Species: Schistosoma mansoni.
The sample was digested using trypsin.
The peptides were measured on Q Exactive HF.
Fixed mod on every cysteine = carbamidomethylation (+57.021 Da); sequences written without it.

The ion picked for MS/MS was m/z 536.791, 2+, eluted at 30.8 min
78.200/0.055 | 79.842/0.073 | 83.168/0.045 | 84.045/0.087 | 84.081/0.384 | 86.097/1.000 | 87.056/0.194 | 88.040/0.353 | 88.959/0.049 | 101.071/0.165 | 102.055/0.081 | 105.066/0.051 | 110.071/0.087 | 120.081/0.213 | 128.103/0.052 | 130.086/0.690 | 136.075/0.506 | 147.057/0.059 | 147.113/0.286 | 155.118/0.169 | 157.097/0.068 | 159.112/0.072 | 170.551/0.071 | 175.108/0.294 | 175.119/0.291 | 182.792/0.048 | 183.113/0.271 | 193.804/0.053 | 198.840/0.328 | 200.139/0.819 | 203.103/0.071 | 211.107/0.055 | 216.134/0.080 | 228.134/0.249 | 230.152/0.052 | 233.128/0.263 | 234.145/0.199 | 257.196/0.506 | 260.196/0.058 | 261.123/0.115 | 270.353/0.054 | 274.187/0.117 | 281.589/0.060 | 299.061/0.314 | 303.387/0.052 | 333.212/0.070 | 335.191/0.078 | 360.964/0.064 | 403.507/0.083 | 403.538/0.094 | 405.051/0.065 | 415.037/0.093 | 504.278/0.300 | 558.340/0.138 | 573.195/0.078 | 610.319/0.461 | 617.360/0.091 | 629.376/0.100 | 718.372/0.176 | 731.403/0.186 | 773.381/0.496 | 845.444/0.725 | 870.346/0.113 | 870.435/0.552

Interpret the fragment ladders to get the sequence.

Precursor neutral mass is 1071.567 Da (m/z 536.791, charge state 2+).

Reading the y ions from the C-terminus, with water plus a proton (19.018) as the start:
y1 147.113: +128.095 = K
y2 234.145: +87.032 = S
y3 333.212: +99.067 = V
y5 504.278: +171.066 = a gap that fits G + N (order open)
y6 617.360: +113.082 = L/I
y7 731.403: +114.043 = N
y8 845.444: +114.041 = N
How far from the last y ion to MH+? 227.13 = a gap that fits A + R, or L/I + N, or Q + V (order open)

What the steps support is [227.13]NNL[171.066]VSK; they leave the rest open. Mass does not tell L from I, so L stands for either.

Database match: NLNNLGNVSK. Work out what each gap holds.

227.13 = NL (calculated 227.127)
171.066 = GN (calculated 171.064)
Peptide mass: 1071.567 Da (calculated).

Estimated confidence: 99%
Assignments: 147.113: y(1) | 234.145: y(2) | 333.212: y(3) | 504.278: y(5) | 617.360: y(6) | 731.403: y(7) | 845.444: y(8) | 228.134: b(2) | 130.086: y(1)-NH3 | 216.134: y(2)-H2O | 211.107: b(2)-NH3 | 87.056: a(1) | 200.139: a(2) | 84.081: immonium K-NH3 | 86.097: immonium L/I
Probably mixed in: TTPYFQSTK, 2+, precursor 536.77. Ions: 203.103: b(2) | 335.191: y(3) | 610.319: y(5) | 773.381: y(6) | 870.435: y(7)